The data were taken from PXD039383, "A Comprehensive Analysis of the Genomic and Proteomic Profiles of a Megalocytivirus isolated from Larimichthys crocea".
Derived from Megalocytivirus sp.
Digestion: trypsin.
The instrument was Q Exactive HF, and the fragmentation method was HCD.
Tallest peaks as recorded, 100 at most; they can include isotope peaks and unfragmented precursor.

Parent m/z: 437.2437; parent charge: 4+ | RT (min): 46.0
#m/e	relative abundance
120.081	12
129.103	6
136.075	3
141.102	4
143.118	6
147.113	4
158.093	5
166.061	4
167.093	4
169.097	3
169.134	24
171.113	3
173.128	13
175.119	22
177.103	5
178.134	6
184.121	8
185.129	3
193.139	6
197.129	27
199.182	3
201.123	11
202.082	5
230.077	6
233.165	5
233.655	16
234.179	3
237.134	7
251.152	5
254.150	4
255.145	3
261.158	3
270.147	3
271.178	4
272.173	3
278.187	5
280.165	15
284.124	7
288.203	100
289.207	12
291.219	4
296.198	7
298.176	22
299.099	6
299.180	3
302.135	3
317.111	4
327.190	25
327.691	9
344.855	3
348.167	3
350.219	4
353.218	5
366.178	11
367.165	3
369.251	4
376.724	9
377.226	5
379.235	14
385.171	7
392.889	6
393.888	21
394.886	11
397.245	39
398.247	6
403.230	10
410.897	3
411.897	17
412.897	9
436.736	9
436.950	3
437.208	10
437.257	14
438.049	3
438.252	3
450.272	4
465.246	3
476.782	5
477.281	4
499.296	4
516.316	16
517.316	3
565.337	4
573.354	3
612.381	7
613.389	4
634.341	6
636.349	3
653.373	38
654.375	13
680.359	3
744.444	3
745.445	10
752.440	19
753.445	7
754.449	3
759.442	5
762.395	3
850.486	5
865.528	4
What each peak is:
- int(PA-CO), 141.102
- y(1)-NH3, 158.093
- int(PA), 169.097
- a(2), 169.134
- int(VT-CO), 173.128
- y(1), 175.119
- b(2), 197.129
- int(VT), 201.123
- int(NS), 202.082
- int(DN), 230.077
- int(VH), 237.134
- int(HL), 251.152
- int(TPA), 270.147
- y(2)-NH3, 271.178
- b(3)-H2O, 278.187
- int(PVT-H2O), 280.165
- int(PAD), 284.124
- y(2), 288.203
- y(2) 13C, 289.207
- b(3), 296.198
- int(PVT), 298.176
- int(DNS-H2O), 299.099
- int(PVT) 13C, 299.180
- int(DNS), 317.111
- y(5)^2, 327.190
- y(5)^2 13C, 327.691
- int(LVH), 350.219
- int(HLD), 366.178
- a(4), 369.251
- y(6)^2, 376.724
- y(6)^2 13C, 377.226
- b(4)-H2O, 379.235
- int(TPAD), 385.171
- b(4), 397.245
- b(4) 13C, 398.247
- y(3), 403.230
- int(VHLD), 465.246
- y(8)^2, 476.782
- y(8)^2 13C, 477.281
- y(4), 516.316
- y(4) 13C, 517.316
- b(6), 565.337
- y(5)-NH3, 636.349
- y(5), 653.373
- y(5) 13C, 654.375
- b(7), 680.359
- y(6), 752.440
- y(6) 13C, 753.445
- y(6) 13C2, 754.449
- y(7), 865.528
Assignment: VPVTPADNSLVHLDLR, probability 99%
Theoretical neutral mass: 1744.9472 Da; Error: -0.9 ppm; Bond coverage: 13 of 15; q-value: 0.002; Neutral mass: 1744.946 Da; Order not fixed by the main ion series: V1-P2, P5-A6